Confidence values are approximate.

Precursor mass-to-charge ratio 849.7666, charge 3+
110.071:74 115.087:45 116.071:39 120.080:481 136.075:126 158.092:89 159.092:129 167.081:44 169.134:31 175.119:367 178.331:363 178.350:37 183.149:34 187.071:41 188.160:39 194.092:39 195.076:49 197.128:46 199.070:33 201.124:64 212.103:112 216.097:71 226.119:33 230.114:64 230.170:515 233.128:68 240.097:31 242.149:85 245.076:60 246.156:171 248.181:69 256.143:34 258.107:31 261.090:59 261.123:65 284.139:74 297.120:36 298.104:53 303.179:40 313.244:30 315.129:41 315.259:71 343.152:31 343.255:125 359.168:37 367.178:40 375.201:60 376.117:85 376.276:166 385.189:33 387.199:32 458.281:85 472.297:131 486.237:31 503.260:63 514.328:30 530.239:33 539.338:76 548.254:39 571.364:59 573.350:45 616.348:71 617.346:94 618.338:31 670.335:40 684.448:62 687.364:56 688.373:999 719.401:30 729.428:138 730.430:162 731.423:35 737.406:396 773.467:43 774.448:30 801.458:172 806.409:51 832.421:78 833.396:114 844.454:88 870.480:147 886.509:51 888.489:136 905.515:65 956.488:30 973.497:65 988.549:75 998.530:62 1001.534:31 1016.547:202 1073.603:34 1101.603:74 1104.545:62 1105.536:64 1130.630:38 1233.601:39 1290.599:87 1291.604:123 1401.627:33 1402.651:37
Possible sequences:
#1 (+229.16)-LETDISQIQGEMEDIIQEAR [0.99]
Monoisotopic mass: 2546.2737 Da; Precursor mass error: +1.7 ppm; Bond coverage: 18 of 19; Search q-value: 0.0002; Source protein: Myosin-1 (MYH1, P12882); Position in protein: 1734-1753; Residues whose order the peaks leave open: I8-Q9
Fragment annotation: y1-NH3 = 158.09, y1 = 175.12, tag ion = 230.17, y2 = 246.16, internal QGE-H2O = 297.12, internal QGE = 315.13, a1 = 315.26, b1 = 343.26, y3 = 375.20, internal MED = 376.12, b2 = 472.30, y4-NH3 = 486.24, y4 = 503.26, b3 = 573.35, y5 = 616.35, b4 = 688.37, y6 = 729.43, a5 = 773.47, b5 = 801.46, y7 = 844.45, b6-H2O = 870.48, b6 = 888.49, y8 = 973.50, a7 = 988.55, b7-H2O = 998.53, b7 = 1016.55, y9 = 1104.55, y10 = 1233.60, y11 = 1290.60, y11+i = 1291.60, y12-NH3 = 1401.63

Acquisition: The sample originates from Homo sapiens. The study screens proteins in lower extremity arteries from patients with type 2 diabetes and from non-diabetic controls to find therapeutic targets for diabetic vascular complications. Three diabetic and three control artery samples, obtained at amputation, were labelled with a 6-plex TMT and measured together in repeated injections. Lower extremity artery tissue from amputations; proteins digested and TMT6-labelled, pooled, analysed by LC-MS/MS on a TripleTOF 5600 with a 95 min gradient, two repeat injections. The sample: material: lower extremity artery. Peptides were generated by digestion with trypsin. For these measurements the instrument was TripleTOF 5600 and fragmentation was done by HCD.